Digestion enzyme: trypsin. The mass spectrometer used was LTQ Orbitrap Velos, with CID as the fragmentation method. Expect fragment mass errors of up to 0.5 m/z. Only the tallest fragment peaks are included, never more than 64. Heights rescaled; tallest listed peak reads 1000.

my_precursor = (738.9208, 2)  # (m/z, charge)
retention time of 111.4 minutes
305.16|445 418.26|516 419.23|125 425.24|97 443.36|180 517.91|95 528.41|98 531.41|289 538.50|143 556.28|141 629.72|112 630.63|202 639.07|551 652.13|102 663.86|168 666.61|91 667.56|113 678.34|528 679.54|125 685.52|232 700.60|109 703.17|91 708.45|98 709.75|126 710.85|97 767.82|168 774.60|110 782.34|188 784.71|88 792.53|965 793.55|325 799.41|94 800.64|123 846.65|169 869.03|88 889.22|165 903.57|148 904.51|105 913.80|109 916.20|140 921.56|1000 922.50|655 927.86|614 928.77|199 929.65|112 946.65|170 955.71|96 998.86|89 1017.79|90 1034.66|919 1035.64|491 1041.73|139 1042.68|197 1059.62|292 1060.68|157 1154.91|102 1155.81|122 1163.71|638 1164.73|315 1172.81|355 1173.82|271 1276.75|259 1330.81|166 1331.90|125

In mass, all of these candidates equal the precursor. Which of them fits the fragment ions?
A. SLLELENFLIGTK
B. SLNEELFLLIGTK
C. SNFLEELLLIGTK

A, that is, SLLELENFLIGTK. Tally of matched b and y ions: 19 for A, 10 for B and 8 for C.

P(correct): 99%
Matched peaks: y3+ 305.16 | y4+ 418.26 | y5+ 531.41 | y6+ 678.34 | y7+ 792.53 | y8+ 921.56 | y9+ 1034.66 | y9++ 517.91 | y10+ 1163.71 | y11+ 1276.75 | y11++ 639.07 | b4+ 443.36 | b5+ 556.28 | b6+ 685.52 | b7+ 799.41 | b8+ 946.65 | b9+ 1059.62 | b10+ 1172.81 | b12+ 1330.81 | y8-H2O+ 903.57 | b4-H2O+ 425.24 | b9-NH3+ 1042.68 | a5+ 528.41 | y4+ isotope 419.23 | y6+ isotope 679.54 | y7+ isotope 793.55 | y8+ isotope 922.50 | y9+ isotope 1035.64 | b9+ isotope 1060.68 | y10+ isotope 1164.73 | b10+ isotope 1173.82 | b12+ isotope 1331.90